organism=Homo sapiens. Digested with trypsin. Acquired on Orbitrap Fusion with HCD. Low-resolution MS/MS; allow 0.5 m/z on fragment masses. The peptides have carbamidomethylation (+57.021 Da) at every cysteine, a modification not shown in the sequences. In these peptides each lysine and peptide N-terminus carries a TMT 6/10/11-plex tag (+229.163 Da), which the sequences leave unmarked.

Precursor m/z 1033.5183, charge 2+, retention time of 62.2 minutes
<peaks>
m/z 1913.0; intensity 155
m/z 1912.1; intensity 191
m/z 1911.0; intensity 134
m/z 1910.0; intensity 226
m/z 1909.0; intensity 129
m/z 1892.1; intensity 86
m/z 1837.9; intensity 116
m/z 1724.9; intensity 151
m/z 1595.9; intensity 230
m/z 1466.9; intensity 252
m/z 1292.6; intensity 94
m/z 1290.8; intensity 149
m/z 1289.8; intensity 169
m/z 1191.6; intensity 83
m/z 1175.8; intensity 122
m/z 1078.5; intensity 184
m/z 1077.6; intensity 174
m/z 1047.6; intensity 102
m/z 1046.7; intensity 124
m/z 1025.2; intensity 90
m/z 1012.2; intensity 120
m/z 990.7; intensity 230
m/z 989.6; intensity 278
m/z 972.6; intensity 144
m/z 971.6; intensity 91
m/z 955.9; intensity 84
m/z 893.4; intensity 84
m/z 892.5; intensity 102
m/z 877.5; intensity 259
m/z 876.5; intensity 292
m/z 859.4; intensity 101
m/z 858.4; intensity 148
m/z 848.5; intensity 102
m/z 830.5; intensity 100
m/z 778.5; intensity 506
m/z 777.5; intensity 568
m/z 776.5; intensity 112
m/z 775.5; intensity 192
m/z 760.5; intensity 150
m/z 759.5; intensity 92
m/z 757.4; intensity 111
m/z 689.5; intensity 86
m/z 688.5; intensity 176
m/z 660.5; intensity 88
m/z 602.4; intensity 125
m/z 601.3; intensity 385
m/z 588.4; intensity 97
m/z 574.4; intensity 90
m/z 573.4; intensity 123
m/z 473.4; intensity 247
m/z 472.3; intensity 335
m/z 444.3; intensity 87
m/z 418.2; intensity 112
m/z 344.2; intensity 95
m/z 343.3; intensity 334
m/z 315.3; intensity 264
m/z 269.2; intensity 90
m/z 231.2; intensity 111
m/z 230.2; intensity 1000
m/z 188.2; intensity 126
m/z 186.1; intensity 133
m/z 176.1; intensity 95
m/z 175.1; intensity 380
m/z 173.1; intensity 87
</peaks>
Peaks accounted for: 175.1 y1 +R, 777.5 y6, 892.5 y7 +D, 1077.6 y9 +GQ, 343.3 b1 +L, 472.3 b2 +E, 601.3 b3 +E, 688.5 b4 +S, 775.5 b5 +S, 876.5 b6 +T, 989.6 b7 +I, 1046.7 b8 +G, 1289.8 b10 +QD, 1892.1 b15, 418.2 y3-NH3, 759.5 y6-H2O, 760.5 y6-NH3, 757.4 b5-H2O, 858.4 b6-H2O, 971.6 b7-H2O, 315.3 a1, 444.3 a2, 573.4 a3, 660.5 a4, 848.5 a6, 602.4 b3 M+1, 689.5 b4 M+1, 776.5 b5 M+1, 859.4 b6-H2O M+1, 1047.6 b8 M+1, 1290.8 b10 M+1
Peptide: LEESSTIGQDQTLMER
Match probability: 99%
Alternatives: none found
Modified residues: only the fixed ones | Chemical formula: C82[13C]4H145N22[15N]O33S | Calculated mass: 2065.0200 Da | Precursor error: +1.0 ppm | Share of listed intensity explained: 49% | Bonds covered: 11 of 15 | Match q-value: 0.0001 | Observed mass: 2065.022 Da | Order not shown by the fragments: Q11-E15